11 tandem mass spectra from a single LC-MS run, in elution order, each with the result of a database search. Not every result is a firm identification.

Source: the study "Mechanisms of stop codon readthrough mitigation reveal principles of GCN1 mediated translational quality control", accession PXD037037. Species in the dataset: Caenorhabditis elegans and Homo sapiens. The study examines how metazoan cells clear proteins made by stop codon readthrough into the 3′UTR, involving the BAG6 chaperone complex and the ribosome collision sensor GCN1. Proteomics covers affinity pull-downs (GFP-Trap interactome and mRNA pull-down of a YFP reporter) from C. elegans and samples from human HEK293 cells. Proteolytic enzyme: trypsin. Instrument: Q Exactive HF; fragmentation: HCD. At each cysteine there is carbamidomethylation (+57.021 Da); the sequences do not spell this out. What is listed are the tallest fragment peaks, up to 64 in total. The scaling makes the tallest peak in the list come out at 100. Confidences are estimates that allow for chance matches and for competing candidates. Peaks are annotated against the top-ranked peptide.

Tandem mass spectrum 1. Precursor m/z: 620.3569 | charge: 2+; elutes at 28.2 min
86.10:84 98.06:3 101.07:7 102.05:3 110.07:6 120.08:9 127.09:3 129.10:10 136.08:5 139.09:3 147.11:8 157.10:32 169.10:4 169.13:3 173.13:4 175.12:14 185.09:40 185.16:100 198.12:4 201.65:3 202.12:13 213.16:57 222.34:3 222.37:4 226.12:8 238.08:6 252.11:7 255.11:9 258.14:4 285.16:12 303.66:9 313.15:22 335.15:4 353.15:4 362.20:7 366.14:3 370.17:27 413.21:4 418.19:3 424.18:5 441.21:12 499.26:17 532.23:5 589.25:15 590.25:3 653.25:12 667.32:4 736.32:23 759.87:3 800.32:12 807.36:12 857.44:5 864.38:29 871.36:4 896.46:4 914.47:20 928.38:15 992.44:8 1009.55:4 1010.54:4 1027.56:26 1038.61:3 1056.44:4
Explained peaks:
147.11 → y1
362.20 → y3
499.26 → y4
857.44 → y8
914.47 → y9
1027.56 → y10
213.16 → b2
129.10 → y1-H2O
896.46 → y9-H2O
185.16 → a2
252.11 → internal HN
86.10 → immonium L/I
110.07 → immonium H
Call: IVLGGTTVHNTK
Confidence in the match: high, 85%
Also possible: none
Calculated monoisotopic mass: 1238.6983 Da
Intensity explained: 44%
Stretches of unproven order: I1-V2, G5-V8, N10-T11

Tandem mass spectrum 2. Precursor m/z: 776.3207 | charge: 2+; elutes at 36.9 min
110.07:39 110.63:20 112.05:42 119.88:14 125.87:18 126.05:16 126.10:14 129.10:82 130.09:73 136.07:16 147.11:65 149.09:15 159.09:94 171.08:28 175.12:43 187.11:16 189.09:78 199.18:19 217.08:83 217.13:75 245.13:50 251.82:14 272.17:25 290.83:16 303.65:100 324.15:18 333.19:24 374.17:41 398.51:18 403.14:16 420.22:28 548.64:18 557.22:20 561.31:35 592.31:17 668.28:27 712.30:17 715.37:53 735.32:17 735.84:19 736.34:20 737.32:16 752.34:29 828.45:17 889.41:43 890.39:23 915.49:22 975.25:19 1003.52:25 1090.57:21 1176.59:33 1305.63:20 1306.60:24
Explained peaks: none made
Call: unidentified

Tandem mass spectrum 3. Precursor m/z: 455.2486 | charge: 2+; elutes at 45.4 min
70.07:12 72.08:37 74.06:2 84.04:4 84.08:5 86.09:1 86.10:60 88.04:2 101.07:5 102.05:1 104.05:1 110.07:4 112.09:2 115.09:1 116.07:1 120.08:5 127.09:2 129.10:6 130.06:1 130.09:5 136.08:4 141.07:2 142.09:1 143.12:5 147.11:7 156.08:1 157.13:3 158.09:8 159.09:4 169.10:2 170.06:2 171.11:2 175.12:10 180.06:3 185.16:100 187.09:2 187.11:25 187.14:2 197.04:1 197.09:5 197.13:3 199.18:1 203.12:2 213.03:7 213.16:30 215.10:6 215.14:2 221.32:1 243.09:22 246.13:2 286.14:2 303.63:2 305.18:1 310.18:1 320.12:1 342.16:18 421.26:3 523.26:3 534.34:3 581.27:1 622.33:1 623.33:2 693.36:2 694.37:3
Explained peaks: none made
Call: no peptide assigned

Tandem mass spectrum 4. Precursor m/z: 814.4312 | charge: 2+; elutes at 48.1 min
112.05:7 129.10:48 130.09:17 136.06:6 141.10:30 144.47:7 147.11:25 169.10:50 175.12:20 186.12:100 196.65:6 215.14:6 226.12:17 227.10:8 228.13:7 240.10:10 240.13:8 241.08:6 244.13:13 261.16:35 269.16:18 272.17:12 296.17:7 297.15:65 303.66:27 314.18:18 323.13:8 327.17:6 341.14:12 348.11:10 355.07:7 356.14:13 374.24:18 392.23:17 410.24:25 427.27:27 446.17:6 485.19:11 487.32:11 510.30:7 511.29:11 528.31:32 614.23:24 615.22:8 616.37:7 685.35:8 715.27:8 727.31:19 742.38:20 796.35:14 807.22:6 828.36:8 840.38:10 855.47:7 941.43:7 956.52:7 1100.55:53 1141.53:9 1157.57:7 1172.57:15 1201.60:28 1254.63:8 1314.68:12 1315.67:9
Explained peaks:
147.11 → y1
261.16 → y3
374.24 → y4
528.31 → y6
186.12 → b2
1100.55 → b12
1254.63 → b14
129.10 → y1-H2O
130.09 → y1-NH3
244.13 → y3-NH3
511.29 → y6-NH3
169.10 → b2-NH3
226.12 → b3-NH3
228.13 → internal GGL
Call: KGGLGGKM[Oxidation]NSGPPGLGGK
Confidence in the match: low, 40%
Also possible: none

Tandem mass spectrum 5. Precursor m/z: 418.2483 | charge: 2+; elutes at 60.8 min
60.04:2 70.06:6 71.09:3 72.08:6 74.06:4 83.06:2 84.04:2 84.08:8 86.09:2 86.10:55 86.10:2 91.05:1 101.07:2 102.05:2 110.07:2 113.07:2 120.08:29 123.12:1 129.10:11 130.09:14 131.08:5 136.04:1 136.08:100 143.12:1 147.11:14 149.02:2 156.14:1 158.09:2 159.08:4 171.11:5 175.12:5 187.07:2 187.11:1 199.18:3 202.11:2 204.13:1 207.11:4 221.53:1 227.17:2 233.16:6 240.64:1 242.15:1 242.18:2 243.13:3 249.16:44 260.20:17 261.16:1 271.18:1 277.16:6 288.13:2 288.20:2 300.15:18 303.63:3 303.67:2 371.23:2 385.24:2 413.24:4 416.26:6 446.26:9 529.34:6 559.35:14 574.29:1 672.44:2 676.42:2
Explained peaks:
147.11 → y1
260.20 → y2
446.26 → y4
559.35 → y5
672.44 → y6
277.16 → b2
129.10 → y1-H2O
130.09 → y1-NH3
242.18 → y2-H2O
371.23 → y3-H2O
249.16 → a2
143.12 → internal LG-CO
159.08 → internal GE-CO
171.11 → internal LG
187.07 → internal GE
199.18 → internal LL-CO
227.17 → internal LL
243.13 → internal EL
300.15 → internal LGE
413.24 → internal LLGE
84.04 → immonium E-H2O
84.08 → immonium K-NH3
86.10 → immonium L/I
102.05 → immonium E
136.08 → immonium Y
Call: YLLGELK
Confidence in the match: high, 85%
Also possible: none
Calculated monoisotopic mass: 834.4851 Da
Intensity explained: 73%
Stretches of unproven order: G4-E5

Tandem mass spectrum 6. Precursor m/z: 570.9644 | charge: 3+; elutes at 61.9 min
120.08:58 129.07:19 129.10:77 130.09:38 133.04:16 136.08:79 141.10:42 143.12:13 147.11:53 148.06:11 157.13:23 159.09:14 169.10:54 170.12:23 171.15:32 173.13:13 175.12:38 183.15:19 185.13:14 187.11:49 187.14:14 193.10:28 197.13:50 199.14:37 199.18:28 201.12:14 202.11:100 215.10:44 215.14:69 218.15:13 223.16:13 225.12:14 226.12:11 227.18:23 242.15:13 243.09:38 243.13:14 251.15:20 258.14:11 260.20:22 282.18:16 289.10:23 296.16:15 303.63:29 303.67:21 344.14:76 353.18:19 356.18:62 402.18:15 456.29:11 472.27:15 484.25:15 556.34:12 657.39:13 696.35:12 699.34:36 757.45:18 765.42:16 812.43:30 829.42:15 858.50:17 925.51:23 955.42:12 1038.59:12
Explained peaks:
147.11 → y1
218.15 → y2
484.25 → y4
699.34 → y6
812.43 → y7
925.51 → y8
1038.59 → y9
243.13 → b2
129.10 → y1-H2O
130.09 → y1-NH3
201.12 → y2-NH3
225.12 → b2-H2O
296.16 → b3-H2O
215.14 → a2
133.04 → immonium C(cam)
Call: ELAACQLLISQHEAK
Confidence in the match: very high, 99%
Also possible: none
Calculated monoisotopic mass: 1709.8771 Da
Intensity explained: 24%
Stretches of unproven order: E1-L2, A3-Q6, S10-Q11, H12-E13

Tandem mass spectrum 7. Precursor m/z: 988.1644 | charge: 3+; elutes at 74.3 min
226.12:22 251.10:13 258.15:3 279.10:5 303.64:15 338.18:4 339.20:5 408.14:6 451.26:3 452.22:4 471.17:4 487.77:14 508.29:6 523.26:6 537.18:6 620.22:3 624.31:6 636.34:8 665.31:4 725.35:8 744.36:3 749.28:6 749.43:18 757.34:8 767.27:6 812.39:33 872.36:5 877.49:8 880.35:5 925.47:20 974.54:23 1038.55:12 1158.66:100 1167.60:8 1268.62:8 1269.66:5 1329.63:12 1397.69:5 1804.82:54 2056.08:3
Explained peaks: none made
Call: unidentified

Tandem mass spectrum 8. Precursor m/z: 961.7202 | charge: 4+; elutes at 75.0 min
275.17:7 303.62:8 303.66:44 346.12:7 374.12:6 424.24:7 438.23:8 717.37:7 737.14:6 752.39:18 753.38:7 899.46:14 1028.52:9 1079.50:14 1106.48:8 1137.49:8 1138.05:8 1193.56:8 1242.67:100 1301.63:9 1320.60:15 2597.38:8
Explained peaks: none made
Call: unknown

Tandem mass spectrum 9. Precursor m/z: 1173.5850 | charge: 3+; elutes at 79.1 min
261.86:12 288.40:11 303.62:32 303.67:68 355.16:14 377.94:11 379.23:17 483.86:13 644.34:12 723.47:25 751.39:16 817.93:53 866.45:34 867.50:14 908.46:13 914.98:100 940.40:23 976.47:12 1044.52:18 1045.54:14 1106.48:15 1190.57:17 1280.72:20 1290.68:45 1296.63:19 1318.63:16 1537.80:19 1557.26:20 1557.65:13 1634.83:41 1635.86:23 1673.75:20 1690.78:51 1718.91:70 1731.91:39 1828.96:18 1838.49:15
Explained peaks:
723.47 → y7
1280.72 → y13
1537.80 → y15
1634.83 → y16
817.93 → y16²⁺
1731.91 → y17
866.45 → y17²⁺
1828.96 → y18
914.98 → y18²⁺
751.39 → b7
1690.78 → b17
355.16 → b3-H2O
1318.63 → b14-H2O
1673.75 → b17-NH3
379.23 → internal PPLA
Call: EDKPPLAPSGGTEGPEQPPPPCPSQTGSPPVGLIK
Confidence in the match: low, 60%
Also possible: none

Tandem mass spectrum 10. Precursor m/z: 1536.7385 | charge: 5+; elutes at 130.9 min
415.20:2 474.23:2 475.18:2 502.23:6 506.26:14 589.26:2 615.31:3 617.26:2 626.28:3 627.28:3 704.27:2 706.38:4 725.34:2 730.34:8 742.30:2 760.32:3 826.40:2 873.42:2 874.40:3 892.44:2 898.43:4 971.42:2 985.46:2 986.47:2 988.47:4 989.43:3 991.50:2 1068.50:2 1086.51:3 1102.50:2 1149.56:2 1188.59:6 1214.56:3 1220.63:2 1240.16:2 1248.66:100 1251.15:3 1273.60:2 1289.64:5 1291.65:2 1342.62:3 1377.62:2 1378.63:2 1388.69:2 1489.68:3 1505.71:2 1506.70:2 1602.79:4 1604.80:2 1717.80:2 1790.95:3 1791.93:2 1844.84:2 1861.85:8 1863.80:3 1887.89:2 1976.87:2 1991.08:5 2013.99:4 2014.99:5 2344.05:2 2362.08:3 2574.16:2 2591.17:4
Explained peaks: none made
Call: unknown

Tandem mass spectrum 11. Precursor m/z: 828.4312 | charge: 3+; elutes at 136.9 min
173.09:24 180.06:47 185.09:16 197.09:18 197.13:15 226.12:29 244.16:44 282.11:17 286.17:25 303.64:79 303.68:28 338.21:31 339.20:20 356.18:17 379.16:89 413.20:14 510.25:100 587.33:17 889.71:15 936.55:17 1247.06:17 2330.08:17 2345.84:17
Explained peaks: none made
Call: no confident match